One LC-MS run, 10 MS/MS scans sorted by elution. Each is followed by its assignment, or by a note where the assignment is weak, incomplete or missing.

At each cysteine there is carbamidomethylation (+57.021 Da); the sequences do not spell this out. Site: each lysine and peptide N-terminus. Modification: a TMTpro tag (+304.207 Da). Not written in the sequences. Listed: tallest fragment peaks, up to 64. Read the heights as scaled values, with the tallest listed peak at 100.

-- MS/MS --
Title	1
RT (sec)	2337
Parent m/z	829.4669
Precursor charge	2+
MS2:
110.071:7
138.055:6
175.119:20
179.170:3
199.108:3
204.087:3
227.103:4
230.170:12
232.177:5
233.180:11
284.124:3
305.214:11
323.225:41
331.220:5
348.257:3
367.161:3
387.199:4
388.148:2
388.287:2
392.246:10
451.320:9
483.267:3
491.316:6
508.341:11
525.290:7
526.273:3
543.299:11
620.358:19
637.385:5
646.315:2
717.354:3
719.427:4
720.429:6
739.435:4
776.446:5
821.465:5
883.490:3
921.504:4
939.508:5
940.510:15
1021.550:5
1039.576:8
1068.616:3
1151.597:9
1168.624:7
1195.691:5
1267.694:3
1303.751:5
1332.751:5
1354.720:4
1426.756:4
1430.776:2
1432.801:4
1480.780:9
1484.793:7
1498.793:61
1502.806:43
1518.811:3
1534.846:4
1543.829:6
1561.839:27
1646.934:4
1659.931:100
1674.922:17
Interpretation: SVEVGGSTEGK, probability 0.90
Elemental formula: C58[13C]14H122N14[15N]4O25 | Calculated mass: 1656.9180 Da | Share of listed intensity explained: 15% | From protein: Solute carrier family 23 member 2 (Slc23a2, Q9WTW8)
Peak labels:
y1 451.320
y2 508.341
y3 637.385
y7 939.508
b1 392.246
b2 491.316
b3 620.358
b4 719.427
b5 776.446
b8 1021.550
y7-H2O 921.504
whole tag 305.214

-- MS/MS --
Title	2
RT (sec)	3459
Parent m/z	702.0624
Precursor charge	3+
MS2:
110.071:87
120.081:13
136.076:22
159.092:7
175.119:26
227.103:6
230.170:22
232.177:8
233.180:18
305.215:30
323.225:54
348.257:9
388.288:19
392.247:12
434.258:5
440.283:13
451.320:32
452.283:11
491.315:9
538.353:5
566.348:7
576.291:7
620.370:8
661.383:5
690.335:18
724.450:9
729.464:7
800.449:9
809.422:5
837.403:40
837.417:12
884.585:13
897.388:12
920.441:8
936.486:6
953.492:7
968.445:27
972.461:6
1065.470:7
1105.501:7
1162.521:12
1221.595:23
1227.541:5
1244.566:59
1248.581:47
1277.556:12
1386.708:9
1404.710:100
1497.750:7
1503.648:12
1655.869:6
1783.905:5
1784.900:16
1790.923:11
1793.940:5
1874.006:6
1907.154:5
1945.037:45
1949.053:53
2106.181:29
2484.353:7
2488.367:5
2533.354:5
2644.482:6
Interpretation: FKPYCSFDK, probability 0.90
Elemental formula: C80[13C]21H153N15[15N]6O24S | Calculated mass: 2103.1645 Da | Share of listed intensity explained: 12% | From protein: E3 ubiquitin-protein ligase UBR4 (Ubr4, Q2TL32)
Peak labels:
y1 451.320
y2 566.348
y4 800.449
b1 452.283
b2 884.585
immonium F 120.081
immonium Y 136.076
whole tag 305.215

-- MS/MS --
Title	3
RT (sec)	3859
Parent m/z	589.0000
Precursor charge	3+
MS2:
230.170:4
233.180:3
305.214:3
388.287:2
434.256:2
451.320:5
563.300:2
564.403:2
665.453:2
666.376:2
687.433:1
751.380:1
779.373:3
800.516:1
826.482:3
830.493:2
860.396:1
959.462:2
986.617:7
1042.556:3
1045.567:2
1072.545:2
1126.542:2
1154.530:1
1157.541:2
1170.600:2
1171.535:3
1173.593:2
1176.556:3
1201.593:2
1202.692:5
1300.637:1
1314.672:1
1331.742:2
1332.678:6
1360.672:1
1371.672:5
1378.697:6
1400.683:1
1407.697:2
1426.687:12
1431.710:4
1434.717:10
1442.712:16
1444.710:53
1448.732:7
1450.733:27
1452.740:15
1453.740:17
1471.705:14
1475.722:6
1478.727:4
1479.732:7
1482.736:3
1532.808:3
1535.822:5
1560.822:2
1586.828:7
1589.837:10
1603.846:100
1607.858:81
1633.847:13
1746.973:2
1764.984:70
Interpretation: EYQMMLLTK, probability 0.65 / anything else, probability 0.35
Peak labels:
y1 451.320
y3 665.453
y8 1331.742
y8(2+) 666.376
b1 434.256
b8 1314.672
p 1764.984
whole tag 305.214

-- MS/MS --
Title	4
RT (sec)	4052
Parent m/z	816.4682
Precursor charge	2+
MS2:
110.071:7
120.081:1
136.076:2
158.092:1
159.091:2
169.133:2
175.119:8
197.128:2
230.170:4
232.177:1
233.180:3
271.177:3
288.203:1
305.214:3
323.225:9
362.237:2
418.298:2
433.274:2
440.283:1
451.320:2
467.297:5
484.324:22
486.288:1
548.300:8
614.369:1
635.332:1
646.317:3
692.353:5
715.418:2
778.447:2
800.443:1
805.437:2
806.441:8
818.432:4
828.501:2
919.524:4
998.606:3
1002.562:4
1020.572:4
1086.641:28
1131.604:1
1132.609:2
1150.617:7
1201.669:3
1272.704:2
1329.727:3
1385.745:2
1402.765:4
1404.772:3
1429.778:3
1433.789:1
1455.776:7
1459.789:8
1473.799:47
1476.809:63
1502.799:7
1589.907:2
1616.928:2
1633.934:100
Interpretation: GADSGLLTEPVIR, probability 0.90
Elemental formula: C65[13C]7H123N17[15N]2O23 | Calculated mass: 1630.9215 Da | Share of listed intensity explained: 14%
Peak labels:
y1 175.119
y2 288.203
y4 484.324
b1 362.237
b2 433.274
b3 548.300
b4 635.332
b5 692.353
b6 805.437
y1-NH3 158.092
y2-NH3 271.177
y4-NH3 467.297
whole tag 305.214

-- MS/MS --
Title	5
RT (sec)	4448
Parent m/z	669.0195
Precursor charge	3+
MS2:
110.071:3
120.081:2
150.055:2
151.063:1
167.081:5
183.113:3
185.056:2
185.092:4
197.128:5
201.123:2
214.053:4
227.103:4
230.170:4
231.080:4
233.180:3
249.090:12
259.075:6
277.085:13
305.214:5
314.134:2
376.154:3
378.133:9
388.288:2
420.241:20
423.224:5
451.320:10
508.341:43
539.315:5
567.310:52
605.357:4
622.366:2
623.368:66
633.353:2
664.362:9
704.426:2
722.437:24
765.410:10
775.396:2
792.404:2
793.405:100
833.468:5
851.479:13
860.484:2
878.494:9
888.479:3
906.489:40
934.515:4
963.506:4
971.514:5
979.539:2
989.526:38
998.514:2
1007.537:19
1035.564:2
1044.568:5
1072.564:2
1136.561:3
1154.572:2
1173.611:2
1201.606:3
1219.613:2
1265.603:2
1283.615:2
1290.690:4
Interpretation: DFPELTM[Oxidation]EVDGK, probability 0.99
Elemental formula: C76[13C]14H143N15[15N]4O29S | Calculated mass: 2004.0371 Da | Share of listed intensity explained: 87% | From protein: V-type proton ATPase catalytic subunit A (Atp6v1a, A0A1W2Q641)
Peak labels:
y1 451.320
y2 508.341
y3 623.368
y4 722.437
y5 851.479
y6 998.514
b1 420.241
b2 567.310
b3 664.362
b4 793.405
b5 906.489
b6 1007.537
b7 1154.572
b8 1283.615
y3-H2O 605.357
y4-H2O 704.426
y5-H2O 833.468
y6-CH4SO 934.515
y7-CH4SO 1035.564
b4-H2O 775.396
b5-H2O 888.479
b6-H2O 989.526
b7-H2O 1136.561
b8-CH4SO 1219.613
b8-H2O 1265.603
a2 539.315
a4 765.410
a5 878.494
a6 979.539
internal PE 227.103
internal TM[Oxidation]-H2O 231.080
internal TM[Oxidation] 249.090
internal M[Oxidation]E-H2O 259.075
internal M[Oxidation]E 277.085
internal M[Oxidation]EV 376.154
internal TM[Oxidation]E 378.133
immonium F 120.081
whole tag 305.214

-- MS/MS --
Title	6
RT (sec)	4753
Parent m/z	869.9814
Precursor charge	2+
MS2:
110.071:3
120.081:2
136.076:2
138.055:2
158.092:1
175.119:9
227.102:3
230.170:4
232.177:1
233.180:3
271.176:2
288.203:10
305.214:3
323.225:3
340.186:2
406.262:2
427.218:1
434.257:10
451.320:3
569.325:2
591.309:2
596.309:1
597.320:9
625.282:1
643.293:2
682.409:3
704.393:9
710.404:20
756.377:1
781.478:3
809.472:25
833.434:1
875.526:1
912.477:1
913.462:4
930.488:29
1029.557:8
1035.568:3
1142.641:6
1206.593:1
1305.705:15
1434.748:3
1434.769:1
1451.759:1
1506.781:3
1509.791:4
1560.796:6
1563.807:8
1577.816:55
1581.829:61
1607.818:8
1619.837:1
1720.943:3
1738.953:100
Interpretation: EYLVPELSSEIR, probability 0.99
Elemental formula: C72[13C]7H128N16[15N]2O25 | Calculated mass: 1737.9474 Da | Share of listed intensity explained: 61% | From protein: Glutamyl-tRNA(Gln) amidotransferase subunit A, mitochondrial (Qrsl1, Q5FWT5)
Peak labels:
y1 175.119
y2 288.203
y5 591.309
y6 704.393
y7 833.434
y8 930.488
y9 1029.557
y10 1142.641
y11 1305.705
b1 434.257
b2 597.320
b3 710.404
b4 809.472
b6 1035.568
b10 1451.759
y1-NH3 158.092
y2-NH3 271.176
y8-H2O 912.477
y8-NH3 913.462
a1 406.262
a2 569.325
a3 682.409
a4 781.478
p 1738.953
internal PEL 340.186
internal PELS 427.218
internal PELSSE 643.293
immonium Y 136.076
whole tag 305.214

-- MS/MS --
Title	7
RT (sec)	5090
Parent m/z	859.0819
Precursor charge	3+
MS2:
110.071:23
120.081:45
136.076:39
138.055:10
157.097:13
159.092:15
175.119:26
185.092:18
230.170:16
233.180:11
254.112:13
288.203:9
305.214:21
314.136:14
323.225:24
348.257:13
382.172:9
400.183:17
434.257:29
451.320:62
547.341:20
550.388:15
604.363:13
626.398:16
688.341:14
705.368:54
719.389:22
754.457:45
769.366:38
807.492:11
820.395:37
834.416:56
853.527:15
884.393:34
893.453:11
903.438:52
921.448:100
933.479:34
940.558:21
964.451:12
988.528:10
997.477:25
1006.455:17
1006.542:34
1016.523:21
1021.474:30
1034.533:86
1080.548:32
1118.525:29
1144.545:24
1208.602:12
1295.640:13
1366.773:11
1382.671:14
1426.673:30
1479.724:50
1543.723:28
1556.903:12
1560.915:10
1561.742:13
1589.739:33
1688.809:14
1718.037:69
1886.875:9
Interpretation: DM[Oxidation]EYFFGENWEEQVK, probability 0.90
Elemental formula: C105[13C]14H169N21[15N]4O36S | Calculated mass: 2574.2234 Da | Share of listed intensity explained: 13% | From protein: Heme oxygenase 2 (Hmox2, P23711)
Peak labels:
y1 451.320
y2 550.388
y4 807.492
b5 1006.455
immonium F 120.081
immonium Y 136.076
immonium W 159.092
whole tag 305.214

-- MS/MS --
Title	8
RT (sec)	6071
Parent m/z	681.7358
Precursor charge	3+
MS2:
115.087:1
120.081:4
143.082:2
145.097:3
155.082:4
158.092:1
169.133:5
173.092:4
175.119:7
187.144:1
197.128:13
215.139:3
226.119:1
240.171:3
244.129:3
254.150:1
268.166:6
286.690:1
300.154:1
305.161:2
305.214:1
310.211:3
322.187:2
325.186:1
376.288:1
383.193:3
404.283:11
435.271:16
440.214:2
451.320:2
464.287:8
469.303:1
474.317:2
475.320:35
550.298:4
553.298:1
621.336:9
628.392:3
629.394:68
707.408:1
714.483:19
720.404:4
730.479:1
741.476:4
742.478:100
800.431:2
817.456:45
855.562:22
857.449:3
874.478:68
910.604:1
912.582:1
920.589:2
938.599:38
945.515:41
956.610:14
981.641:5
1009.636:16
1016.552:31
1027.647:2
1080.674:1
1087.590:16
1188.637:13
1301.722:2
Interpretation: VAPGILTAAAGPVADLFR, probability 0.99
Elemental formula: C88[13C]7H156N22[15N]2O25 | Calculated mass: 2042.1849 Da | Share of listed intensity explained: 94% | From protein: Similar to RalBP1 associated Eps domain containing protein 2 (RalBP1-interacting protein 2) (Predicted) (Reps2, A6K2P2)
Peak labels:
y1 175.119
y2 322.187
y3 435.271
y4 550.298
y5 621.336
y6 720.404
y7 817.456
y8 874.478
y9 945.515
y10 1016.552
y11 1087.590
y12 1188.637
y13 1301.722
b1 404.283
b2 475.320
b4 629.394
b5 742.478
b6 855.562
b7 956.610
b8 1027.647
y1-NH3 158.092
y2-NH3 305.161
y7-NH3 800.431
y8-NH3 857.449
b7-H2O 938.599
b8-H2O 1009.636
b9-H2O 1080.674
a1 376.288
a5 714.483
internal AA-CO 115.087
internal AA 143.082
internal TA-CO 145.097
internal PG 155.082
internal PV-CO 169.133
internal TA 173.092
internal LT-CO 187.144
internal PV 197.128
internal LT 215.139
internal APG 226.119
internal TAA 244.129
internal GPV 254.150
internal PGI 268.166
internal ADL 300.154
internal AGPV 325.186
internal PVAD 383.193
immonium F 120.081
whole tag 305.214

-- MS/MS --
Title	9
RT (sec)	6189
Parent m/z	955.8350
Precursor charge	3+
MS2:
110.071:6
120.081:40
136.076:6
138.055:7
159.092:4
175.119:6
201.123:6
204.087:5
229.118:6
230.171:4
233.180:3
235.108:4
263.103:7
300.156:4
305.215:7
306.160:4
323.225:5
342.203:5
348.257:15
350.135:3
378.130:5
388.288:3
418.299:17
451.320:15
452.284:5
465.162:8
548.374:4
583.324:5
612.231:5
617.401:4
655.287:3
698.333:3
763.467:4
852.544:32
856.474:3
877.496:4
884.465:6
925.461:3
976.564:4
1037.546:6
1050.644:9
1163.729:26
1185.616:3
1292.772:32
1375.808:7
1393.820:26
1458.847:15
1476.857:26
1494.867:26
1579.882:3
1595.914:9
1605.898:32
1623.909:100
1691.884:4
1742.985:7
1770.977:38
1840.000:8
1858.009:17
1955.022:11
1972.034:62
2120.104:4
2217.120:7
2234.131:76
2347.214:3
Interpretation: KDPTIETTEFSDFDLLDALS, probability 0.99
Elemental formula: C116[13C]14H203N23[15N]4O44 | Calculated mass: 2864.4828 Da | Share of listed intensity explained: 61%
Peak labels:
b2 852.544
b4 1050.644
b5 1163.729
b6 1292.772
b7 1393.820
b8 1494.867
b9 1623.909
b10 1770.977
b11 1858.009
b13 2120.104
y2-H2O 201.123
b7-H2O 1375.808
b8-H2O 1476.857
b9-H2O 1605.898
b11-H2O 1840.000
b12-H2O 1955.022
b14-H2O 2217.120
a9 1595.914
a10 1742.985
internal DL 229.118
internal FS 235.108
internal DF 263.103
internal LDA 300.156
internal DLL 342.203
internal FSD 350.135
internal DFD 378.130
internal SDFD 465.162
immonium F 120.081
whole tag 305.215

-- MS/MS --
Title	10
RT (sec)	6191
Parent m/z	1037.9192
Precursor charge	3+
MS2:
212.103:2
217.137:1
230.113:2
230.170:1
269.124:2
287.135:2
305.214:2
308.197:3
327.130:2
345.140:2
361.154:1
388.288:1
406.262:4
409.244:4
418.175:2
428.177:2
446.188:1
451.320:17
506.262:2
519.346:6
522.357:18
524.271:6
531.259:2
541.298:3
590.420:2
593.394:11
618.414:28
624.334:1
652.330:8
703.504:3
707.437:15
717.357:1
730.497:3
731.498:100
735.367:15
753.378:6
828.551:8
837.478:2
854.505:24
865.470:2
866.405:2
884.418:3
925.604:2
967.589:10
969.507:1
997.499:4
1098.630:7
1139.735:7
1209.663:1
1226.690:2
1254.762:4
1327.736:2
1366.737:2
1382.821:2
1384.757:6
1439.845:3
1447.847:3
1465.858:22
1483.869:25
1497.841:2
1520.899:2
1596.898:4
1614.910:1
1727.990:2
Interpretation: TIVLPPLTDQTMIGTQMIFNAAK, probability 0.99
Elemental formula: C128[13C]14H237N29[15N]4O39S2 | Calculated mass: 3110.7369 Da | Share of listed intensity explained: 87% | From protein: Unc-13 homolog A (Unc13a, A0A8I5ZXL5)
Peak labels:
y1 451.320
y2 522.357
y3 593.394
y4 707.437
y5 854.505
y6 967.589
y7 1098.630
y8 1226.690
y9 1327.736
y10 1384.757
y11 1497.841
y13(2+) 865.470
b1 406.262
b2 519.346
b3 618.414
b4 731.498
b5 828.551
b6 925.604
b8 1139.735
b9 1254.762
b10 1382.821
b11 1483.869
b12 1614.910
b13 1727.990
y5-NH3 837.478
y8-NH3 1209.663
y10-H2O 1366.737
b11-H2O 1465.858
b12-H2O 1596.898
a3 590.420
a4 703.504
internal QT-H2O 212.103
internal QT 230.113
internal GTQ-H2O 269.124
internal GTQ 287.135
internal LPP 308.197
internal TDQ-H2O 327.130
internal TDQ 345.140
internal QTM 361.154
internal PPLT 409.244
internal GTQM 418.175
internal TDQT 446.188
internal PPLTD 524.271
internal PPLTDQ 652.330
whole tag 305.214

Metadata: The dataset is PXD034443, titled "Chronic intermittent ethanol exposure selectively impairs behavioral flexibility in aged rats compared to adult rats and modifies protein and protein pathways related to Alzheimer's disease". Organism: Rattus norvegicus. Conditions of this sample: material: hippocampus; time: aged (70 weeks old at start); tmt mix: ethanol gavage and water gavage rats; fraction: 20. Digest: trypsin. MS used: Q Exactive HF.